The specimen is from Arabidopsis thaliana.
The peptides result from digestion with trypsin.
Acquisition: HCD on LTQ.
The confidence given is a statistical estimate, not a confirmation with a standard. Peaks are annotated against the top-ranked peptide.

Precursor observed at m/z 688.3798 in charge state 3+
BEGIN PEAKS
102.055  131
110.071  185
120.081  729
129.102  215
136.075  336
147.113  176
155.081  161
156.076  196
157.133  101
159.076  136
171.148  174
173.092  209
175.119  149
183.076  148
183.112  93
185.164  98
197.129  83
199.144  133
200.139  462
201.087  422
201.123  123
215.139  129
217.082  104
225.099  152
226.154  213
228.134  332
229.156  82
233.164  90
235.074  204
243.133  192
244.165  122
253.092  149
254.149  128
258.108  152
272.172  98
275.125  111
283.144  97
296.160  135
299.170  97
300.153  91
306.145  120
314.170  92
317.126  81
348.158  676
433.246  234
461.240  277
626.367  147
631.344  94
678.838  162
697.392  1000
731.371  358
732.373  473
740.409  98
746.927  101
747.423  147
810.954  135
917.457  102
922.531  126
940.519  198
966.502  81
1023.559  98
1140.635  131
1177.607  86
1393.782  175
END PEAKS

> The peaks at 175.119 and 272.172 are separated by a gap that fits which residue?
For a gap of 97.053, the match is proline (P), with residue mass 97.053.

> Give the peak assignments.
y1 = 175.119; y2 = 272.172; y5 = 626.367; y6 = 740.409; y8 = 940.519; y10 = 1140.635; y13 = 1393.782; y13++ = 697.392; y14++ = 746.927; y16++ = 810.954; b2 = 201.087; b3 = 314.170; b2-H2O = 183.076; b3-H2O = 296.160; a1 = 102.055; a2 = 173.092; internal-GAV = 228.134; internal-VPG = 254.149; internal-EGA = 258.108; internal-LEG = 300.153; y14++ iso1 = 747.423

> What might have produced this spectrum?
EALEGAVPGVTVSLNPEKPR
Reliability: 99%

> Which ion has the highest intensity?
mz=697.392; ion=y13++; description=the last 13 residues (PGVTVSLNPEKPR), charge 2+

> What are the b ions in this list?
b2 and b3.

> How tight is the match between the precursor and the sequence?
The theoretical m/z is 688.3759, which gives an error of +5.7 ppm.

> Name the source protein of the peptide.
Selenium binding protein (At4g31360, Q8W465), residues 123 to 142 (other genes whose proteins hold it: 1).